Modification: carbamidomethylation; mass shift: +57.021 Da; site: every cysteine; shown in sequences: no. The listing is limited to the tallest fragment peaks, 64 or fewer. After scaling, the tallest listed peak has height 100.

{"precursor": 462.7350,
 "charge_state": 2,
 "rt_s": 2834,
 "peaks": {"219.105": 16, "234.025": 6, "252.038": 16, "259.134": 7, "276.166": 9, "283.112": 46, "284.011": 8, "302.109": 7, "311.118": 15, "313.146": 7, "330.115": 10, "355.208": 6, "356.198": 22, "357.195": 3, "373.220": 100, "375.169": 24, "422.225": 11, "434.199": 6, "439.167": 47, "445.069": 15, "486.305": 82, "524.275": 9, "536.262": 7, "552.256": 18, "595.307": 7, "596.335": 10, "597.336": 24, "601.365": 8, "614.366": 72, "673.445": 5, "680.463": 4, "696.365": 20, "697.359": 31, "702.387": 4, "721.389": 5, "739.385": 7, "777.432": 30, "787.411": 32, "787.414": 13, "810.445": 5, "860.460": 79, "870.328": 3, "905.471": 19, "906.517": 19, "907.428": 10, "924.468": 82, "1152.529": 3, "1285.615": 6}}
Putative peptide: M[Oxidation]YQIPTR (firm)
Modifications: oxidation on M1
Molecular formula: C40H65N11O12S
Monoisotopic mass: 923.4535 Da
Matched intensity: 57%
Bond coverage: 5 of 6
Source protein: Large ribosomal subunit protein bL17m (mrpl17.S, Q6DKL9)
Location: 107-113
Order not shown by the fragments: T6-R7
Explained peaks:
m/z 276.166: y2
m/z 283.112: a2
m/z 355.208: y3-H2O
m/z 356.198: y3-NH3
m/z 373.220: y3
m/z 375.169: b3-CH4SO
m/z 439.167: b3
m/z 486.305: y4
m/z 552.256: b4
m/z 597.336: y5-NH3
m/z 614.366: y5
m/z 777.432: y6
m/z 924.468: precursor

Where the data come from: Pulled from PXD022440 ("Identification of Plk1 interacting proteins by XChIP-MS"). Sample from Xenopus laevis. Sample details: material: chromatin immunoprecipitate from sperm nuclei replicated in egg extract; extract: formaldehyde cross-linked chromatin immunoprecipitation, in-gel tryptic digest. Cleaved with trypsin. The experiment used TripleTOF 4600 as its mass spectrometer.